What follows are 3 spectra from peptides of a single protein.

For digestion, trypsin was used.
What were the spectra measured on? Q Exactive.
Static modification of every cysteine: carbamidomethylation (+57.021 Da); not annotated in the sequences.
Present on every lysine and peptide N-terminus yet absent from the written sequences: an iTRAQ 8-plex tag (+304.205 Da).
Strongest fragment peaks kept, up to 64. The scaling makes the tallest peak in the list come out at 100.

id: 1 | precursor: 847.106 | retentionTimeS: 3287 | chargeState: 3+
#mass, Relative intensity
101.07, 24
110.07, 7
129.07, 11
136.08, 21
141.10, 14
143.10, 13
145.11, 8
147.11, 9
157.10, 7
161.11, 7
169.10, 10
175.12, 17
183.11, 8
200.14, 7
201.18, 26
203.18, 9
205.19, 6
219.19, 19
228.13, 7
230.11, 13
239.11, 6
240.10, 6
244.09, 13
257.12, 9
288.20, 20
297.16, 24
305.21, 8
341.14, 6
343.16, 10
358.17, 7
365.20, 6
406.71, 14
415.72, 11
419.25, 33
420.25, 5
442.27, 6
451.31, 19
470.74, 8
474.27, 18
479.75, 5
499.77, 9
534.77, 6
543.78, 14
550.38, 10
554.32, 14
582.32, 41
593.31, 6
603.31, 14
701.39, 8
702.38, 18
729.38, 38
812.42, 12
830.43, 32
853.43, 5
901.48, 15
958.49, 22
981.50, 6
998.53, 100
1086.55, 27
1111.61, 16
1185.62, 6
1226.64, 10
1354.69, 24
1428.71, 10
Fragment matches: 175.12 is y1+ +R | 288.20 is y2+ +L | 474.27 is y4+ +GE | 603.31 is y5+ +E | 702.38 is y6+ +V | 415.72 is y7++ +Q | 901.48 is y8+ +A | 998.53 is y9+ +P | 499.77 is y9++ | 1111.61 is y10+ +L | 1226.64 is y11+ +D | 1354.69 is y13+ +GA | 419.25 is b1+ +N | 582.32 is b2+ +Y | 729.38 is b3+ +F | 830.43 is b4+ +T | 958.49 is b5+ +Q | 1086.55 is b6+ +Q | 1185.62 is b7+ +V | 1428.71 is b10+ +GAD | 406.71 is y7-H2O++ | 981.50 is y9-NH3+ | 812.42 is b4-H2O+ | 554.32 is a2+ | 701.39 is a3+ | 129.07 is internal GA | 141.10 is internal PA-CO | 157.10 is internal VG | 169.10 is internal PA | 200.14 is internal QV-CO | 228.13 is internal QV | 230.11 is internal TQ | 244.09 is internal GAD | 257.12 is internal QQ | 297.16 is internal PAQ | 343.16 is internal VGAD | 358.17 is internal TQQ | 101.07 is imm Q | 136.08 is imm Y
Shortlist:
1. NYFTQQVGADLPAQVEGELR (confidence 0.99)

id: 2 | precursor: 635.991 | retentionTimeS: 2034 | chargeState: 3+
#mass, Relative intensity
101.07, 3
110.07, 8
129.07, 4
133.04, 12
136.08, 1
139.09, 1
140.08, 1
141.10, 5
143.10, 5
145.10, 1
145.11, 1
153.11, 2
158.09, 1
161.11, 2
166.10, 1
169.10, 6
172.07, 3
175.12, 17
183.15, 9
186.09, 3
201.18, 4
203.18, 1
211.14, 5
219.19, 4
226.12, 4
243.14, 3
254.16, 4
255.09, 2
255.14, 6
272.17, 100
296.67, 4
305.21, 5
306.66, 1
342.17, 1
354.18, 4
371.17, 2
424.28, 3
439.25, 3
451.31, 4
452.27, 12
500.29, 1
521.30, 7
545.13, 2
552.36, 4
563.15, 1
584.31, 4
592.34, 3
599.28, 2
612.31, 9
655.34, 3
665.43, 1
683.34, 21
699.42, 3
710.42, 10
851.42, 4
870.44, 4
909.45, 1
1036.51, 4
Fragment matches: 175.12 is y1+ +R | 272.17 is y2+ +P | 500.29 is y4+ +ID | 710.42 is y6+ +PI | 870.44 is y7+ +C | 452.27 is b1+ +F | 612.31 is b2+ +C | 683.34 is b3+ +A | 851.42 is b5+ +PA | 1036.51 is b7+ +GQ | 158.09 is y1-NH3+ | 254.16 is y2-H2O+ | 255.14 is y2-NH3+ | 424.28 is a1+ | 584.31 is a2+ | 655.34 is a3+ | 129.07 is internal AG | 141.10 is internal AP-CO | 169.10 is internal AP | 183.15 is internal PI-CO | 186.09 is internal GQ | 211.14 is internal PI | 226.12 is internal PAG | 354.18 is internal PAGQ | 371.17 is internal CPI | 439.25 is internal PIID | 101.07 is imm Q | 133.04 is imm C(cam) | 305.21 is tag ion
Shortlist:
1. FCAPAGQCPIIDPR (confidence 0.99)

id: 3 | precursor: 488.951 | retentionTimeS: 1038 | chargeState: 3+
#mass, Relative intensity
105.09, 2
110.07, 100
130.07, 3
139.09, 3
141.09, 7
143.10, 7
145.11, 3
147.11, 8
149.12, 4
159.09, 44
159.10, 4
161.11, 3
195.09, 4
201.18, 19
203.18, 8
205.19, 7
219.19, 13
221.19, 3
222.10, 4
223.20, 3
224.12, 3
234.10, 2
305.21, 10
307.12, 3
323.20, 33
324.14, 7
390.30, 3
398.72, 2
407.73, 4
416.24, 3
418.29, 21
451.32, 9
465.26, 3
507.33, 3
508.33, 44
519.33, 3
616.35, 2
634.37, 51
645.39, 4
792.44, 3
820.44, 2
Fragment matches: 451.32 is y1+ +K | 508.33 is y2+ +G | 645.39 is y3+ +H | 323.20 is y3++ | 416.24 is y4++ +W | 418.29 is b1+ +L | 519.33 is b2+ +T | 634.37 is b3+ +D | 820.44 is b4+ +W | 407.73 is y4-NH3++ | 616.35 is b3-H2O+ | 390.30 is a1+ | 195.09 is internal HG | 324.14 is internal WH | 110.07 is imm H | 159.09 is imm W | 305.21 is tag ion
Shortlist:
1. LTDWHGK (confidence 0.98)

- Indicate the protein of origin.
  phosphoenolpyruvate carboxykinase (GTP) (A0A499PP01).

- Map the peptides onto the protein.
  LTDWHGK (391-397), FCAPAGQCPIIDPR (414-427), NYFTQQVGADLPAQVEGELR (608-627).

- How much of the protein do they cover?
  Coverage by residue: 41 of 635 (6%).